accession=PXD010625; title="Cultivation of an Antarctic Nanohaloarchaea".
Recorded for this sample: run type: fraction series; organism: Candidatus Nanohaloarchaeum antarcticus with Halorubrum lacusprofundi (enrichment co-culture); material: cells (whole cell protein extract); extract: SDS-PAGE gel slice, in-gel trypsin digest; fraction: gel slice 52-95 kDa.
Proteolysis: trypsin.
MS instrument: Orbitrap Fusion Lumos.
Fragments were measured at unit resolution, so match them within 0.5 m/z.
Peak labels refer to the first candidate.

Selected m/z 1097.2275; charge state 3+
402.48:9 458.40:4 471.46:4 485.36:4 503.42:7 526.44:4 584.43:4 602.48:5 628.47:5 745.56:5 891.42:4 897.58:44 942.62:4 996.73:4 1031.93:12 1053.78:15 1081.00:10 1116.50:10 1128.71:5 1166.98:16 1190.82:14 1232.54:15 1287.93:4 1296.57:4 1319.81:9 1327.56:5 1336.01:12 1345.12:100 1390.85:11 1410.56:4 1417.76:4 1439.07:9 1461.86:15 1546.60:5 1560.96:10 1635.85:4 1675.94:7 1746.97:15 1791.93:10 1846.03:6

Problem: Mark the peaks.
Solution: 402.48 = y4, 471.46 = b6, 584.43 = b7-H2O, 602.48 = b7, 897.58 = y9, 996.73 = y10, 1053.78 = y11, 1081.00 = y22(2+), 1116.50 = y23(2+), 1166.98 = y24(2+), 1190.82 = y12, 1232.54 = y25(2+), 1296.57 = y26(2+), 1319.81 = y13, 1336.01 = y27-H2O(2+), 1345.12 = y27(2+), 1390.85 = y14, 1410.56 = y28(2+), 1439.07 = y29(2+), 1461.86 = y15, 1546.60 = y32(2+), 1560.96 = y16, 1675.94 = y17, 1746.97 = y18, 1846.03 = y19

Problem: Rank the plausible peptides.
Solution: VVSGAGMPQMTAVSQVADVAAEHGVPVIADGGIR (0.99)

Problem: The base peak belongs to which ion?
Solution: The ion observed at m/z 1345.12 is y27(2+). It represents the last 27 residues (PQMTAVSQVADVAAEHGVPVIADGGIR), charge 2+.